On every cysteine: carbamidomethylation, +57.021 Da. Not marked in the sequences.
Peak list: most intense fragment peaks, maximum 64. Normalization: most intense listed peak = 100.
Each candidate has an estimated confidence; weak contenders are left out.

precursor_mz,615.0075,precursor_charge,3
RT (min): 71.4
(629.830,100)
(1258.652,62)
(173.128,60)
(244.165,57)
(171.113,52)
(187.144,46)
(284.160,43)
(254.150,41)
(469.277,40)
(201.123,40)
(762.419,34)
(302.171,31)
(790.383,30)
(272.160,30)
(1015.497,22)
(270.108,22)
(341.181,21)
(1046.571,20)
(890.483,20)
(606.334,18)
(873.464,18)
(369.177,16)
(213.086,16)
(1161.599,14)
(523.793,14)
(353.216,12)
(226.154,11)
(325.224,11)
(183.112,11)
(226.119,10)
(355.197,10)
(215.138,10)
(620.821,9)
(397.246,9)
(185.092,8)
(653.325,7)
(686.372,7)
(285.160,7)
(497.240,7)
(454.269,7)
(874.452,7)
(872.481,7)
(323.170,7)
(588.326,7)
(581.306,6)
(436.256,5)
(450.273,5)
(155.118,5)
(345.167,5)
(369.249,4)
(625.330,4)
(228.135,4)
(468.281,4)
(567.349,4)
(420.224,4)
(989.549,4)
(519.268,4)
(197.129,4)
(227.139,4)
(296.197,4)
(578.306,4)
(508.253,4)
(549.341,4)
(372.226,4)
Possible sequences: {"AVTVTIPDGVQGVHPQPK": "99%"}
Modified residues: none
Formula: C82H135N23O25
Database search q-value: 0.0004
Source protein: YncI copper-binding domain-containing protein (Rmet_0133, Q1LS57)
Position in protein: 52-69
Protein's organism: Cupriavidus metallidurans
Residues the ladder does not order: A1-V2, V4-T5, G12-V13, P17-K18
Interpreted peaks: b2 = 171.113; internal VT-CO = 173.128; internal VT-H2O = 183.112; internal PD-CO = 185.092; internal TI-CO = 187.144; internal TI-H2O = 197.129; internal VT = 201.123; internal PD = 213.086; internal TI = 215.138; internal PQ = 226.119; y2-H2O = 226.154; y2-NH3 = 227.139; internal VQ = 228.135; y2 = 244.165; b3-H2O = 254.150; internal PDG = 270.108; b3 = 272.160; internal TVT-H2O = 284.160; internal TVT = 302.171; internal PQP = 323.170; b4-H2O = 353.216; y3-NH3 = 355.197; internal PDGV = 369.177; y3 = 372.226; b5-H2O = 454.269; y4 = 469.277; y10^2 = 523.793; b6-H2O = 567.349; y11^2 = 581.306; y5 = 606.334; y12-H2O^2 = 620.821; y12^2 = 629.830; y13^2 = 686.372; y7 = 762.419; y8-NH3 = 873.464; y8 = 890.483; y9 = 989.549; y10 = 1046.571; y11 = 1161.599; y12 = 1258.652

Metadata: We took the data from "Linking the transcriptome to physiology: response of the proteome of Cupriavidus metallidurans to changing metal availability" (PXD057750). The sample was obtained from Cupriavidus metallidurans CH34. Experimental condition: medium: Tris-buffered mineral salt medium with sodium gluconate. The protease used was trypsin. Fragmentation: HCD; instrument: Orbitrap Exploris 480.